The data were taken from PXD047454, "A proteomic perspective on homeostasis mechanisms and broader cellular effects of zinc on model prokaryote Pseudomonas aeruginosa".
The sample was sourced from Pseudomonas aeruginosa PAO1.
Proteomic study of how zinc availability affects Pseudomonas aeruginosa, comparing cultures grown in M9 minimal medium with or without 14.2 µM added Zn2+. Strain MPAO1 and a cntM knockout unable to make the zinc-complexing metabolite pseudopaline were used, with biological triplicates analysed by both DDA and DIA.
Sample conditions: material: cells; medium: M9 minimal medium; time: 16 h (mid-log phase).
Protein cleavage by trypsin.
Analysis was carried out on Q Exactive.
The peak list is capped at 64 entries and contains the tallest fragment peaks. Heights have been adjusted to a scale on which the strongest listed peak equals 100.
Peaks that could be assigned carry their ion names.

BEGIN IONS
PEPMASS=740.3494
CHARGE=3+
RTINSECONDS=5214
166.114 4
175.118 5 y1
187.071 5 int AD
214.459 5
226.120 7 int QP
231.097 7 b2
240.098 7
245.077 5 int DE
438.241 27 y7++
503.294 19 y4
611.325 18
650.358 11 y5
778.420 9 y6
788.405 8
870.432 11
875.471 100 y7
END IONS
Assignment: TEQATNGAADEQQPQFSLQR
Match confidence: 90%
Modifications: none
Elemental formula: C91H143N29O36
Mass error: +0.6 ppm
Intensity explained: 79%
Bond coverage: 6 of 19
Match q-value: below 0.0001
Protein: Protein-export protein SecB (secB, Q9HU56)
Protein's organism: Pseudomonas aeruginosa
Measured neutral mass: 2218.026 Da
Order not shown by the fragments: T1-E2, Q3-Q13, S17-Q19